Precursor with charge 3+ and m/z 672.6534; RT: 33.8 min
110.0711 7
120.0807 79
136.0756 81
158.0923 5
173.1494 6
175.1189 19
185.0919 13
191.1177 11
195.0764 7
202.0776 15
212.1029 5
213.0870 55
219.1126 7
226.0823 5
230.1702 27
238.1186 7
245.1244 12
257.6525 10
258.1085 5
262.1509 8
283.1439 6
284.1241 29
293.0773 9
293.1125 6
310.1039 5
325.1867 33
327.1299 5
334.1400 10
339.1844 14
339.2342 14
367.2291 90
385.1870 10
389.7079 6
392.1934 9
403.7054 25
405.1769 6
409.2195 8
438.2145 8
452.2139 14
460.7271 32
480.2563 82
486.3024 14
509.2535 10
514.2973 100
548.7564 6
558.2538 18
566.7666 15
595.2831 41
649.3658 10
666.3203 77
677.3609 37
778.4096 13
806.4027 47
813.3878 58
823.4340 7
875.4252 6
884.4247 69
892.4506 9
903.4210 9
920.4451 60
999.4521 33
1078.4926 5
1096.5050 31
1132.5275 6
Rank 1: [+229.1629]-HFYENPDAFADAFSR [0.99]
Calculated mass: 2014.9376 Da; Error: +0.4 ppm; Matched intensity: 91%; Bonds covered: 14 of 14; Source protein: Catalase-peroxidase (katG, A0AAD1DVV4); Location: 415-429; Measured neutral mass: 2014.938 Da; Residues whose order the peaks leave open: none
Explained peaks: y1 +R at 175.1189, y2 +S at 262.1509, y3 +F at 409.2195, y4 +A at 480.2563, y5 +D at 595.2831, y6 +A at 666.3203, y7 +F at 813.3878, y8 +A at 884.4247, y9 +D at 999.4521, y10 +P at 1096.5050, y10^2 at 548.7564, b1 +[+229.1629]-H at 367.2291, b2 +F at 514.2973, b2^2 at 257.6525, b3 +Y at 677.3609, b3^2 at 339.1844, b4 +E at 806.4027, b4^2 at 403.7054, b5 +N at 920.4451, b5^2 at 460.7271, b6^2 +P at 509.2535, b7 +D at 1132.5275, b7^2 at 566.7666, y1-17 at 158.0923, y2-17 at 245.1244, y3-17 at 392.1934, y10-18 at 1078.4926, b5-17 at 903.4210, b5-17^2 at 452.2139, b7-17^2 at 558.2538, a1 at 339.2342, a2 at 486.3024, a3 at 649.3658, a4 at 778.4096, a5 at 892.4506, internal-PD-28 at 185.0919, internal-AF-28 at 191.1177, internal-NP at 212.1029, internal-PD at 213.0870, internal-AF at 219.1126, internal-ADA at 258.1085, internal-PDA at 284.1241, internal-YE at 293.1125, internal-NPD at 327.1299, internal-DAF at 334.1400, internal-DAFA at 405.1769, imm(H) at 110.0711, imm(F) at 120.0807, imm(Y) at 136.0756, intact tag at 230.1702

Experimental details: This one is from Chryseobacterium sp. P567. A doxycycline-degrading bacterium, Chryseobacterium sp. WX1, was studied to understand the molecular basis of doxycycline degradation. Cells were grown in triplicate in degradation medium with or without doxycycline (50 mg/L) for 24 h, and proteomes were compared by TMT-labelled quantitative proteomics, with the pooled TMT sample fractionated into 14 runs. Sample details: strain: WX1; material: cells; time: 24 h; medium: doxycycline degradation medium. Proteins were subjected to digestion with trypsin. Which instrument and fragmentation? Orbitrap Exploris 480 and HCD.